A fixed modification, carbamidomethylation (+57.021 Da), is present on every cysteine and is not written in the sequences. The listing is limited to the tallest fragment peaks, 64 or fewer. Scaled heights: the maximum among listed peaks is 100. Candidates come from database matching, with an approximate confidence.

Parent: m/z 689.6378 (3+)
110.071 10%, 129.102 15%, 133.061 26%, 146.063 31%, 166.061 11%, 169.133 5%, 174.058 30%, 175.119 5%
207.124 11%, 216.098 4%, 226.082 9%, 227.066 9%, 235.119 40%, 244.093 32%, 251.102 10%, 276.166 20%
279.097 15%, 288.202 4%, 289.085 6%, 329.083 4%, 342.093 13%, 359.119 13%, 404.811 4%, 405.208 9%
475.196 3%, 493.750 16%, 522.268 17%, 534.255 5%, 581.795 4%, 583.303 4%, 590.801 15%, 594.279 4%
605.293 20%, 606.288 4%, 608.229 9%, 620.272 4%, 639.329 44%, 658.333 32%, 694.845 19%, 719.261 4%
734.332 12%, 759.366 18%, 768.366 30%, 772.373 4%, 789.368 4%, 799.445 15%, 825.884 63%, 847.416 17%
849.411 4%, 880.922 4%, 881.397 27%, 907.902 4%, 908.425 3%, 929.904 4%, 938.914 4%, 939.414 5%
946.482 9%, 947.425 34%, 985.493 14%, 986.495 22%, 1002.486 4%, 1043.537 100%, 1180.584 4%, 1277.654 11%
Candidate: (ac)-MDQDEEPHPVLEAEETR
Estimated confidence: 99%
Modified residues: acetylation on the N-terminus; Molecular formula: C85H131N23O35S; Explained intensity: 70%; Species: Homo sapiens; Order not fixed by the main ion series: none
What each peak is: y(1) at 175.119, y(2) at 276.166, y(3) at 405.208, y(4) at 534.255, y(5) at 605.293, y(6) at 734.332, y(7) at 847.416, y(8) at 946.482, y(9) at 1043.537, y(9)++ at 522.268, y(10)++ at 590.801, y(11) at 1277.654, y(11)++ at 639.329, y(13)++ at 768.366, y(14)++ at 825.884, y(16)++ at 947.425, b(1) at 174.058, b(2) at 289.085, y(10)-H2O++ at 581.795, y(12)-H2O++ at 694.845, y(13)-H2O++ at 759.366, y(15)-NH3++ at 881.397, y(16)-NH3++ at 938.914, a(1) at 146.063, int PH-CO at 207.124, int DQ-CO at 216.098, int PH at 235.119, int DQ at 244.093, int DQD at 359.119, immonium H at 110.071, y(16)-NH3++ iso1 at 939.414

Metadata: The sample is from Homo sapiens. Peptide fragmentation: HCD.